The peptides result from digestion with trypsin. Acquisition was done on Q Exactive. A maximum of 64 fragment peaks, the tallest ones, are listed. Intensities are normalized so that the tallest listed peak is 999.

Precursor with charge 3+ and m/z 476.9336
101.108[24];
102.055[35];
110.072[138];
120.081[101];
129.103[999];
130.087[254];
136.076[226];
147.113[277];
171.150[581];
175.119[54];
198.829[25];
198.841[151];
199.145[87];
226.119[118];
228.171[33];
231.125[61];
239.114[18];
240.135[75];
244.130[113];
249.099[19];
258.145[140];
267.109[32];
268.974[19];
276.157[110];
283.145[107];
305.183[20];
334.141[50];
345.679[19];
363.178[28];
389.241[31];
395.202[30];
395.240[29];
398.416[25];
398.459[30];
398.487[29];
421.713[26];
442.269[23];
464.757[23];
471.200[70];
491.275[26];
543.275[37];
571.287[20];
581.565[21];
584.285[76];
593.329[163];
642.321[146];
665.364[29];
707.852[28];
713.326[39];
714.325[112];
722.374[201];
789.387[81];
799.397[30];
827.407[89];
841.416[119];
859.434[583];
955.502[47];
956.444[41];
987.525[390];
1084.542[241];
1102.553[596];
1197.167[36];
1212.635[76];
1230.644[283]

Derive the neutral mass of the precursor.
1427.779 Da, calculated as (m/z − 1.00728) × 3.

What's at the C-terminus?
That is lysine (K).

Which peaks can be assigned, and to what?
y1 (147.113); y2 (276.157); y3 (389.241); y5 (593.329); y6 (722.374); y7 (859.434); y8 (987.525); y9 (1102.553); y10 (1230.644); y11++ (665.364); b2 (199.145); b4 (442.269); y1-H2O (129.103); y1-NH3 (130.087); y2-H2O (258.145); y7-H2O (841.416); y7-NH3++ (421.713); y9-H2O (1084.542); y9-NH3++ (543.275); y10-H2O (1212.635); a2 (171.150); int. VK (228.171); int. HE-CO (239.114); int. KN(+0.98) (244.130); int. HE-H2O (249.099); int. HE (267.109); int. EGF (334.141); int. HEGF (471.200); immonium K (101.108); immonium E (102.055); immonium H (110.072); immonium F (120.081)

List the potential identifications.
VVKN(+0.98)KHEGFIEK
Match probability: 99%

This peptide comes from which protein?
Major surface protein (FUT82_13720, A0AAE6IVI7, Treponema phagedenis), residues 553 to 564; number of other genes with the same peptide: 1.

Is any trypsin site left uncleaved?
The count is 2, after K3 and K5.

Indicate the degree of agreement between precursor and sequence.
Compared with the calculated m/z (476.9330), the error amounts to +1.2 ppm.

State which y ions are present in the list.
y1, y2, y3, y5, y6, y7, y8, y9, y10 and y11.